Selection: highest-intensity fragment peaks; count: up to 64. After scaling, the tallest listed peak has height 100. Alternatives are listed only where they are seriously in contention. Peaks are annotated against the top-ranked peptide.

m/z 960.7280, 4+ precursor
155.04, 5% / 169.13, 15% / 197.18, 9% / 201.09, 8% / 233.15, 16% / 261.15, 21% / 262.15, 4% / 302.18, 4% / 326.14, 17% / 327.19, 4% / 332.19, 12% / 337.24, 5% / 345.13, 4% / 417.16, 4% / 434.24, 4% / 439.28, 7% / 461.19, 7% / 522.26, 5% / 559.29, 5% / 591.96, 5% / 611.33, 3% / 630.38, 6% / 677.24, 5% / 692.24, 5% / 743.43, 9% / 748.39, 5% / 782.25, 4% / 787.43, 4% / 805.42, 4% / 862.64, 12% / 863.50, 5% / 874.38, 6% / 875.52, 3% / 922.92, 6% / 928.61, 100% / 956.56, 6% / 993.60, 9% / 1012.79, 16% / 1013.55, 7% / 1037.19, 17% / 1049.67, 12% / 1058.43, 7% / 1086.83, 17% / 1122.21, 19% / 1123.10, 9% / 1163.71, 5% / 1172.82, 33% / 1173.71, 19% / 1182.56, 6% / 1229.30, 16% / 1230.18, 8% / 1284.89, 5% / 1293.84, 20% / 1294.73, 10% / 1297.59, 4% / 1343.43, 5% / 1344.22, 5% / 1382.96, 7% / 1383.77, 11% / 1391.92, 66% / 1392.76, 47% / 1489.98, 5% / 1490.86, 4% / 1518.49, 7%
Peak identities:
mz,ion
559.29,y5
630.38,y6 +A
743.43,y7 +L
874.38,y8 +M
1182.56,y11 +GNH
591.96,y11(2+)
1297.59,y12 +D
1037.19,y19(2+)
1086.83,y20(2+) +V
1122.21,y21(2+) +A
1172.82,y22(2+) +T
1229.30,y23(2+) +I
1293.84,y24(2+) +E
1343.43,y25(2+) +V
1391.92,y26(2+) +P
928.61,y26(3+)
1489.98,y28(2+) +PV
1518.49,y29(2+) +G
1012.79,y29(3+)
261.15,b2 +FL
332.19,b3 +A
461.19,b4 +E
677.24,b6 +TD
805.42,b7 +Q
1058.43,b10 +GPV
1383.77,b13 +PVE
1163.71,y22-H2O(2+)
787.43,b7-H2O
233.15,a2
993.60,y9-H2O or y28(3+)
875.52,y8 iso1
Rank 1: FLAETDQGPVPVEITAVEDD(-h2o)HVVVDGNHMLAGQNLK (toss-up, 40%); else FLAETDQGPVPVEITAVED(-h2o)DHVVVDGNHMLAGQNLK (toss-up, 40%); else FLAETDQGPVPVEITAVE(-h2o)DDHVVVDGNHMLAGQNLK (long shot, 5%)
Localization is not certain.

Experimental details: Enzyme: trypsin. Fragment spectra were generated by HCD and measured on Orbitrap Fusion. Low-resolution MS/MS; allow 0.5 m/z on fragment masses.